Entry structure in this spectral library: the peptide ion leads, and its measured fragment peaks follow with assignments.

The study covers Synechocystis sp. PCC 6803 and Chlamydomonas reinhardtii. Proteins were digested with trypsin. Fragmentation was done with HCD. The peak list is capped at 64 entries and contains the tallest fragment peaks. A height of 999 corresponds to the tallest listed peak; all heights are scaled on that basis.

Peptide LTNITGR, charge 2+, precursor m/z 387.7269
[
mass 127.460 | height 33
mass 131.118 | height 311
mass 142.122 | height 157
mass 152.107 | height 115
mass 158.092 | height 82 | id y(1)-17
mass 169.133 | height 75
mass 175.119 | height 284 | id y(1)
mass 186.705 | height 34
mass 187.144 | height 408 | id a(2)
mass 197.129 | height 56 | id b(2)-18
mass 200.139 | height 52 | id int. NI-28
mass 208.097 | height 54
mass 215.139 | height 133 | id b(2)
mass 216.098 | height 118 | id int. TN
mass 225.123 | height 49
mass 226.272 | height 566
mass 228.135 | height 45 | id int. NI
mass 232.140 | height 119 | id y(2)
mass 232.679 | height 33
mass 269.125 | height 45
mass 284.160 | height 48
mass 287.135 | height 41
mass 311.171 | height 54 | id b(3)-18
mass 316.161 | height 83 | id y(3)-17
mass 321.664 | height 123
mass 329.180 | height 36 | id b(3)
mass 333.188 | height 323 | id y(3)
mass 361.389 | height 34
mass 413.205 | height 37
mass 417.245 | height 221
mass 446.271 | height 297 | id y(4)
mass 492.466 | height 36
mass 532.271 | height 639
mass 543.289 | height 103 | id y(5)-17
mass 560.314 | height 999 | id y(5)
mass 643.300 | height 249
mass 660.329 | height 358
mass 661.363 | height 632 | id y(6)
mass 671.343 | height 107
mass 672.335 | height 75
]
ID confidence: very high

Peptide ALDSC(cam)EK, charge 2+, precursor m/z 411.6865
[
mass 124.919 | height 60
mass 129.102 | height 156 | id y(1)-18
mass 133.043 | height 83 | id imm. C(cam)
mass 157.133 | height 959 | id a(2)
mass 157.288 | height 63
mass 185.129 | height 169 | id b(2)
mass 195.306 | height 63
mass 226.264 | height 123
mass 226.280 | height 554
mass 235.929 | height 67
mass 247.813 | height 64
mass 276.154 | height 89 | id y(2)
mass 345.086 | height 88 | id int. DSC(cam)-18
mass 363.099 | height 72 | id int. DSC(cam)
mass 436.186 | height 189 | id y(3)
mass 437.103 | height 62
mass 479.057 | height 80
mass 523.219 | height 317 | id y(4)
mass 607.668 | height 66
mass 616.595 | height 74
mass 620.236 | height 120 | id y(5)-18
mass 638.243 | height 999 | id y(5)
mass 751.327 | height 115 | id y(6)
mass 837.482 | height 69
]
ID confidence: very high